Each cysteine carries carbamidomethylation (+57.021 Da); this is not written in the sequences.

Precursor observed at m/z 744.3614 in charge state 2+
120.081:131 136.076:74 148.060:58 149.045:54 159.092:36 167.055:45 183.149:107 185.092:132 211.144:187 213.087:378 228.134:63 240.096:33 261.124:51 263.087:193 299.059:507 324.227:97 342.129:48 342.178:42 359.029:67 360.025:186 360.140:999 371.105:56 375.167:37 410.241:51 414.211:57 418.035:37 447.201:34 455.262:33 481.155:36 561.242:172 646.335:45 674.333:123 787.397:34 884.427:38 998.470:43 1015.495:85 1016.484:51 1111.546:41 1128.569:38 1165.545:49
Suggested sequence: LGGLNPYWNIPDE
Certainty: 0.99
PTMs: none
Formula: C69H98N16O21
Matched intensity: 48%
Backbone bonds with an ion: 6 of 12
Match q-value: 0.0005
Taxon: Flavobacterium johnsoniae
Measured neutral mass: 1486.708 Da
Cleavage: one end was not made by the enzyme
Peak identities: 148.060 (y1), 263.087 (y2), 360.140 (y3), 228.134 (b3), 455.262 (b5), 1015.495 (b9), 342.129 (y3-H2O), 884.427 (b8-NH3), 998.470 (b9-NH3), 1111.546 (b10-NH3), 342.178 (GGLN internal), 375.167 (NPY internal), 414.211 (WNI internal), 447.201 (PYW internal), 561.242 (NPYW internal), 674.333 (PYWNI internal), 136.076 (Y immonium), 159.092 (W immonium)

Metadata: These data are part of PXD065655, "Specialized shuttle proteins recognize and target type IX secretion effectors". Taxon: Flavobacterium johnsoniae. Experimental condition: strain: CJ1827 (streptomycin-resistant derivative of ATCC 17061); material: cell lysate; medium: Casitone Yeast Extract (CYE); extract: anti-GFP co-immunoprecipitation after DSSO cross-linking. Peptides were generated by digestion with trypsin. Spectra from Q Exactive Plus. The peak lists were processed by MaxQuant, which moves fragments of known charge to their 1+ m/z.